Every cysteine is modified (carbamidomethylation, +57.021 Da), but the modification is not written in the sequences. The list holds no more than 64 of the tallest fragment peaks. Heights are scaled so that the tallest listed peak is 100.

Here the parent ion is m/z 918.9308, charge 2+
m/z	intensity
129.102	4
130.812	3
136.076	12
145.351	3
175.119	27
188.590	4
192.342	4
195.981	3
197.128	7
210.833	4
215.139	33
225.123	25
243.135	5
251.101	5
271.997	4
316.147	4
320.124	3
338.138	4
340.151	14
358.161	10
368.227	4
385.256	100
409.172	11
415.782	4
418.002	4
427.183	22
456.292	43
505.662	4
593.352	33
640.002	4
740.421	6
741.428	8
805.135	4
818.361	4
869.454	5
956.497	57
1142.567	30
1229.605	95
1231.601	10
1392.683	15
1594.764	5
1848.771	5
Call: ELDSYSWSEFHAPLR
Match confidence: very high, 99%
Molecular formula: C84H117N21O26
Calculated mass: 1835.8479 Da
Explained intensity: 84%
Protein's organism: Nitrososphaera viennensis
Precursor neutral mass: 1835.847 Da
Stretches of unproven order: E1-L2, P13-L14
Ion assignments: 175.119 [y1], 385.256 [y3], 456.292 [y4], 593.352 [y5], 740.421 [y6], 869.454 [y7], 956.497 [y8], 1142.567 [y9], 1229.605 [y10], 1392.683 [y11], 243.135 [b2], 358.161 [b3], 368.227 [y3-NH3], 225.123 [b2-H2O], 340.151 [b3-H2O], 427.183 [b4-H2O], 215.139 [a2], 251.101 [SY internal], 320.124 [SYS-H2O internal], 338.138 [SYS internal], 136.076 [imm Y]

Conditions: The biological material was derived from Nitrososphaera viennensis EN76. The peptides come from proteins digested with trypsin. Source instrument: Q Exactive Plus. Processing: isotope clusters collapsed and converted to charge 1; other peaks left as measured.